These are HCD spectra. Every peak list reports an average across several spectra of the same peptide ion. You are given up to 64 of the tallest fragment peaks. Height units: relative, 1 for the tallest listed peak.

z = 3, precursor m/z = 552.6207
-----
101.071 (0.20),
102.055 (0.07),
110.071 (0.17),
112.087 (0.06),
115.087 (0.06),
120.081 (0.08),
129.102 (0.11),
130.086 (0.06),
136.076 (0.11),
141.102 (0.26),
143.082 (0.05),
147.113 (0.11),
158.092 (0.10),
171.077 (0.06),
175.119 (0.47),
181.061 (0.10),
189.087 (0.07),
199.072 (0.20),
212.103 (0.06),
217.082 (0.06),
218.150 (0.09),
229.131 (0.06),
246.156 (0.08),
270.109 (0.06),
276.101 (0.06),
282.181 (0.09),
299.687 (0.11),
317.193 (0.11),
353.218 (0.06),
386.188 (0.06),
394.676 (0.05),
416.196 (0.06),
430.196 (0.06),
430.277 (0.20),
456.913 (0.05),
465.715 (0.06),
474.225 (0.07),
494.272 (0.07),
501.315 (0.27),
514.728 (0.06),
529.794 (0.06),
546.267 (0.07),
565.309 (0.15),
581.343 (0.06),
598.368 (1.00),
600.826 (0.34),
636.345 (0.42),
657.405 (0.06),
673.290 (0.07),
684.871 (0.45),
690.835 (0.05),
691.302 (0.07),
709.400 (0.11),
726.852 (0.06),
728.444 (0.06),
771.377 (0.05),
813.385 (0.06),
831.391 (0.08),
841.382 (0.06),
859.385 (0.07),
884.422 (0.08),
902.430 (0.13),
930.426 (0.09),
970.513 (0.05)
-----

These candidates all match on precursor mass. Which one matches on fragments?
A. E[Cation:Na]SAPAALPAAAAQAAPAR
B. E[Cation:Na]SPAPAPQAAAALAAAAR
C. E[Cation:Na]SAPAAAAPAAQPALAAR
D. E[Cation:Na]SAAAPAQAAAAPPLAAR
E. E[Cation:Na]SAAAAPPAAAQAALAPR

Answer: C

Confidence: 0.99
Fragment assignments:
101.07 → imm Q
112.09 → imm R-NH3
158.09 → y1-NH3
175.12 → y1
229.13 → y2-NH3
246.16 → y2
282.18 → int(PAL)
299.69 → y6²⁺
317.19 → y3
353.22 → int(PALA)
430.28 → y4
501.32 → y5
581.34 → y6-NH3
598.37 → y6
673.29 → b8-H2O
691.30 → b8
709.40 → y16²⁺
831.39 → a10
841.38 → b10-H2O
859.39 → b10
902.43 → a11
930.43 → b11